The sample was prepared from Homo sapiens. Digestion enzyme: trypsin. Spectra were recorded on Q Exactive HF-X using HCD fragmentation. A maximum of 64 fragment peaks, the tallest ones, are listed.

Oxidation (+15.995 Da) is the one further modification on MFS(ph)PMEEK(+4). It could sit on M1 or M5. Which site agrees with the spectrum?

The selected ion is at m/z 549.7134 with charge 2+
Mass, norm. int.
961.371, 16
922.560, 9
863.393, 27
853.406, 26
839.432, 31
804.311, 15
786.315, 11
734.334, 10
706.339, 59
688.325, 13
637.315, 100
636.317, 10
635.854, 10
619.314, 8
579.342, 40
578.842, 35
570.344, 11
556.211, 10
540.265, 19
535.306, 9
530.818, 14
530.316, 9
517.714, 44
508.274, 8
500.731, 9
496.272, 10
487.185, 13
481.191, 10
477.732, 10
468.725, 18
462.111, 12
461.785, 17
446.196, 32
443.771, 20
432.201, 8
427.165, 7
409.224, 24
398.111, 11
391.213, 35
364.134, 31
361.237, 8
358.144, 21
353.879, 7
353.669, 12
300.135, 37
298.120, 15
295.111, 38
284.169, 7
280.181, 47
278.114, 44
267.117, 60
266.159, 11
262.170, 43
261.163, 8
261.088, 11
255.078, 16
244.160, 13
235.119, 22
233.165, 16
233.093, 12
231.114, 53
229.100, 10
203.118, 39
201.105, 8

The site is M1, and the peptide is written M(ox)FS(ph)PMEEK(+4). Ion(s) b_2+ at 295.111, y_4+ at 540.265 and y_5+ at 637.315: match for M1, no match for M5.

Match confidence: high
Peaks accounted for:
  201.11 PM-CO internal
  229.10 PM internal
  231.11 b_2-CH4SO+
  262.17 y_2-H2O+
  267.12 a_2+
  280.18 y_2+
  295.11 b_2+
  358.14 PME internal
  364.13 b_3-H3PO4+
  391.21 y_3-H2O+
  398.11 b_3-CH4SO+
  409.22 y_3+
  462.11 b_3+
  487.19 PMEE internal
  517.71 precursor-CH4SO++
  540.27 y_4+
  637.32 y_5+
  706.34 y_6-H3PO4+
  804.31 y_6+
  853.41 y_7-H3PO4+